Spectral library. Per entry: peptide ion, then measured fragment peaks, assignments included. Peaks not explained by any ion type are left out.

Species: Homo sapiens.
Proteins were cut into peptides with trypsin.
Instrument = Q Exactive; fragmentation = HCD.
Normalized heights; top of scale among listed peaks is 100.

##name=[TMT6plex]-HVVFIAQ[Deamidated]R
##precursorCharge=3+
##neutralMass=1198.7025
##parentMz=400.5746
mz | Intensity | ion
---: | ---: | ---:
120.081 | 33 | Imm-F
157.133 | 2 | int(IA-CO)
158.092 | 8 | y1-NH3
173.092 | 3 | int(AQ[Deamidated]-CO)
175.119 | 33 | y1
184.118 | 6 | b1²⁺
185.128 | 1 | int(IA)
201.087 | 6 | int(AQ[Deamidated])
219.149 | 4 | int(VF-CO)
230.170 | 67 | cleaved tag
233.165 | 14 | int(FI-CO)
233.652 | 3 | b2²⁺
247.144 | 1 | int(VF)
261.159 | 8 | int(FI)
287.134 | 7 | y2-NH3
304.161 | 3 | y2
339.234 | 19 | a1
358.172 | 9 | y3-NH3
367.229 | 100 | b1
375.198 | 25 | y3
438.302 | 7 | a2
466.297 | 48 | b2
471.256 | 1 | y4-NH3
488.282 | 24 | y4
565.366 | 14 | b3
635.351 | 35 | y5
712.433 | 4 | b4
734.418 | 4 | y6
$$$$
Confidence in the match: 99%

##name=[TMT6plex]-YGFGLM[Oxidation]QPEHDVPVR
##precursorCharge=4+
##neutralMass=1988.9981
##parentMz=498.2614
mz | Intensity | ion
---: | ---: | ---:
120.081 | 34 | Imm-F
136.076 | 14 | Imm-Y
158.092 | 12 | y1-NH3
169.134 | 19 | int(VP-CO)
175.119 | 70 | y1
186.123 | 3 | y3²⁺
197.129 | 15 | int(VP)
209.092 | 4 | int(PE-H2O)
227.102 | 3 | int(PE)
230.170 | 68 | cleaved tag
249.098 | 3 | int(EH-H2O)
253.092 | 9 | int(HD)
257.160 | 6 | y2-NH3
267.109 | 3 | int(EH)
274.187 | 14 | y2
353.229 | 8 | y3-H2O
354.213 | 15 | y3-NH3
361.700 | 9 | y6²⁺
365.238 | 9 | a1
371.240 | 100 | y3
382.136 | 6 | int(EHD)
393.234 | 17 | b1
450.254 | 42 | b2
470.309 | 44 | y4
479.189 | 3 | int(PEHD)
486.239 | 3 | int(LM[Oxidation]QP)
530.265 | 8 | y9-NH3²⁺
569.329 | 20 | a3
585.335 | 23 | y5
597.323 | 29 | b3
626.347 | 4 | a4
654.344 | 68 | b4
722.393 | 7 | y6
739.434 | 14 | a5
767.431 | 18 | b5
850.463 | 7 | b6-CH4SO
978.525 | 7 | b7-CH4SO
1059.521 | 7 | y9-NH3
$$$$
Confidence in the match: 90%

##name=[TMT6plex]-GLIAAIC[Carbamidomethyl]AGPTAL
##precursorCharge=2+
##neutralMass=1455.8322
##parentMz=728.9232
mz | Intensity | ion
---: | ---: | ---:
132.102 | 2 | y1
133.043 | 9 | Imm-C(cam)
155.081 | 10 | int(GP)
171.113 | 13 | int(PT-CO)
173.092 | 5 | int(TA)
181.097 | 22 | int(PT-H2O)
199.108 | 10 | int(PT)
203.139 | 3 | y2
204.080 | 2 | int(C[Carbamidomethyl]A-CO)
226.119 | 2 | int(AGP)
230.170 | 18 | cleaved tag
232.075 | 5 | int(C[Carbamidomethyl]A)
238.118 | 21 | int(GPT-H2O)
252.134 | 6 | int(PTA-H2O)
256.129 | 7 | int(GPT)
270.144 | 4 | int(PTA)
286.176 | 2 | y3-H2O
287.191 | 7 | b1
289.096 | 10 | int(C[Carbamidomethyl]AG)
304.187 | 2 | y3
327.167 | 6 | int(AGPT)
372.281 | 9 | a2
383.229 | 2 | y4-H2O
400.275 | 23 | b2
401.239 | 6 | y4
458.261 | 2 | y5
485.364 | 7 | a3
513.360 | 32 | b3
556.401 | 3 | a4
584.397 | 61 | b4
655.434 | 100 | b5
740.525 | 4 | a6
768.518 | 51 | b6
900.554 | 9 | a7
928.549 | 25 | b7
971.592 | 2 | a8
999.586 | 13 | b8
1056.606 | 18 | b9
$$$$
Confidence in the match: 99%

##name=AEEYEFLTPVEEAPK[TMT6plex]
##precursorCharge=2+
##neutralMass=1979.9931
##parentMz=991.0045
mz | Intensity | ion
---: | ---: | ---:
120.081 | 4 | Imm-F
136.076 | 9 | Imm-Y
169.134 | 5 | int(PV-CO)
173.092 | 9 | a2
197.129 | 4 | int(PV)
201.087 | 19 | b2
215.139 | 3 | int(LT)
229.118 | 1 | int(VE)
230.170 | 17 | cleaved tag
233.165 | 3 | int(FL-CO)
241.082 | 4 | int(EE-H2O)
249.124 | 2 | int(EF-CO)
259.093 | 9 | int(EE)
259.108 | 1 | int(EF-H2O)
261.160 | 2 | int(FL)
265.118 | 8 | int(EY-CO)
275.103 | 6 | int(EY-H2O)
277.118 | 7 | int(EF)
293.113 | 16 | int(EY)
298.177 | 2 | int(TPV)
302.135 | 2 | a3
312.119 | 4 | b3-H2O
326.171 | 4 | int(PVE)
330.129 | 16 | b3
344.197 | 2 | int(FLT-H2O)
362.208 | 3 | int(FLT)
372.192 | 2 | int(EFL-H2O)
376.276 | 16 | y1
390.203 | 1 | int(EFL)
404.146 | 9 | int(EEY-H2O)
422.155 | 7 | int(EEY)
427.219 | 3 | int(TPVE)
440.182 | 7 | int(YEF)
455.211 | 4 | int(PVEE)
455.317 | 1 | y2-H2O
465.197 | 1 | a4
473.329 | 100 | y2
475.184 | 1 | b4-H2O
493.193 | 3 | b4
526.250 | 3 | int(PVEEA)
526.355 | 2 | y3-H2O
544.367 | 21 | y3
594.243 | 2 | a5
604.226 | 1 | b5-H2O
622.234 | 2 | b5
655.400 | 3 | y4-H2O
673.409 | 11 | y4
769.307 | 2 | b6
784.439 | 3 | y5-H2O
802.452 | 11 | y5
901.520 | 3 | y6
980.564 | 1 | y7-H2O
998.573 | 43 | y7
1081.610 | 1 | y8-H2O
1099.620 | 9 | y8
1212.705 | 5 | y9
1359.775 | 2 | y10
$$$$
Confidence in the match: 99%